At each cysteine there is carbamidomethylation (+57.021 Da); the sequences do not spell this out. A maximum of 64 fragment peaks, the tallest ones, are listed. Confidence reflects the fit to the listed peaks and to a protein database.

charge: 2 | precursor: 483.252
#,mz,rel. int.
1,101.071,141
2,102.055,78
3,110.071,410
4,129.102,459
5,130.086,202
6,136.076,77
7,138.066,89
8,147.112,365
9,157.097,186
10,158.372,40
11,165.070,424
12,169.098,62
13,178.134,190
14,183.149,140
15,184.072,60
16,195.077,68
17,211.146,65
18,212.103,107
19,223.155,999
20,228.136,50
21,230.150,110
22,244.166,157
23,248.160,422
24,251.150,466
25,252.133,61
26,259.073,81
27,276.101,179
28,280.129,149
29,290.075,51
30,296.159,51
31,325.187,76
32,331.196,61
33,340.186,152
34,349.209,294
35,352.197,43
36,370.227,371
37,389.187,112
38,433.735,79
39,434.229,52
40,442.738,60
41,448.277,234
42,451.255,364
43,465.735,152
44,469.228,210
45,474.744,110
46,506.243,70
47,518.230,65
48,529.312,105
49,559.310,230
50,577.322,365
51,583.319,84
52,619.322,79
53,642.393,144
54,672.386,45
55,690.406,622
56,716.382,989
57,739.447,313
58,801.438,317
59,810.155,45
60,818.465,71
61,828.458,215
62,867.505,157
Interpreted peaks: 147.112 y1, 248.160 y2, 349.209 y3, 448.277 y4, 577.322 y5, 690.406 y6, 818.465 y7, 276.101 b2, 389.187 b3, 518.230 b4, 129.102 y1-H2O, 130.086 y1-NH3, 230.150 y2-H2O, 331.196 y3-H2O, 559.310 y5-H2O, 801.438 y7-NH3, 212.103 b2-CH4SO, 259.073 b2-NH3, 325.187 b3-CH4SO, 451.255 prec-CH4SO²⁺, 474.744 prec-NH3²⁺, 101.071 Imm-Q
Sequence: M[+15.9949]QLQ[+0.9840]VTTK (prob. 99%)
Modifications: oxidation on M1 and deamidation on Q4
Explained intensity: 41%
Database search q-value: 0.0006
Protein match: Mitochondrial 2-oxodicarboxylate carrier 1 (ODC1, Q03028)
Protein positions: 39-46
Organism: Saccharomyces cerevisiae
Order taken from the database: none

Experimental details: Source species: Saccharomyces cerevisiae. Conditions of this sample: material: mitochondria. The proteins were cleaved with trypsin. MS instrument: Orbitrap Exploris 480.